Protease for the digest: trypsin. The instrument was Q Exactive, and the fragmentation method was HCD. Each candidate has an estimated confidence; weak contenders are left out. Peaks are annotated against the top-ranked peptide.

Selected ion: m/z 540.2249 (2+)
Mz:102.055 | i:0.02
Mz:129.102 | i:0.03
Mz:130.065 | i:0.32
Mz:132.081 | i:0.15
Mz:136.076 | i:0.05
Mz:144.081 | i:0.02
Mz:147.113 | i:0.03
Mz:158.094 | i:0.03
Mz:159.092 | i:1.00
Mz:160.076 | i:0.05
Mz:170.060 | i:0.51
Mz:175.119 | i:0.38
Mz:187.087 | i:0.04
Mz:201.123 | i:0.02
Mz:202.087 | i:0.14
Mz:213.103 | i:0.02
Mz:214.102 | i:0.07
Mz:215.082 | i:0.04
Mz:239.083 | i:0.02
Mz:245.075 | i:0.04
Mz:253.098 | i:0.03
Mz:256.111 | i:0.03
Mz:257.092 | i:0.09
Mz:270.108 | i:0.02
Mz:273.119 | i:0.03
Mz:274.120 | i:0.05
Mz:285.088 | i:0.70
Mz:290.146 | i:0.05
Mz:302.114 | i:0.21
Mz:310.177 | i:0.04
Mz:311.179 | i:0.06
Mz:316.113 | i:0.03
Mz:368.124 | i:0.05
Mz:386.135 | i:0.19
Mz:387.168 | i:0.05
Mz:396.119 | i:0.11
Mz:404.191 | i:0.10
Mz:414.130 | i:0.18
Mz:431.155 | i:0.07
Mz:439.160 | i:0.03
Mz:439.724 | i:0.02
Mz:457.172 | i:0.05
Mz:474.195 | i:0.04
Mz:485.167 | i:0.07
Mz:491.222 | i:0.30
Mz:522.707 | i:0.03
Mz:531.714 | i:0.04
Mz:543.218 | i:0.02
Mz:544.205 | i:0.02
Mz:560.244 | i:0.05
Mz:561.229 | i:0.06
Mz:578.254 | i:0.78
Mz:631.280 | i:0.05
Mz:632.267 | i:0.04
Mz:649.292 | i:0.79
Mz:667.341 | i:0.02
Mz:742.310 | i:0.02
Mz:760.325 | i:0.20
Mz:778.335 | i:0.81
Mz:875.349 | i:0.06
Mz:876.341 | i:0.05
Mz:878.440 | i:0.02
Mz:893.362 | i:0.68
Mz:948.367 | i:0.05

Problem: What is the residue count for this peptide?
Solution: It contains 9 residues.

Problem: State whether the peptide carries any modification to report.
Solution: None to report.

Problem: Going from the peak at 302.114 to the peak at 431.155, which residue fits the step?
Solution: For a gap of 129.041, the match is glutamate (E), with residue mass 129.043.

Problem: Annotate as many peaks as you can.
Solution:
159.092 → imm(W)
778.335 → y7
649.292 → y6
578.254 → y5
893.362 → y8
175.119 → y1
491.222 → y4
302.114 → b2
760.325 → y7-H2O
404.191 → y3
431.155 → b3
561.229 → y5-NH3
875.349 → y8-H2O
631.280 → y6-H2O
274.120 → a2
560.244 → y5-H2O
876.341 → y8-NH3
290.146 → y2
474.195 → y4-NH3
531.714 → precursor-NH3(2+)
632.267 → y6-NH3
316.113 → internal DEA
273.119 → y2-NH3
158.094 → y1-NH3
102.055 → imm(E)

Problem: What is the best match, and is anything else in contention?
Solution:
  WDEASSNDR, 0.99

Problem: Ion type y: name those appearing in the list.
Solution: y1, y2, y3, y4, y5, y6, y7 and y8.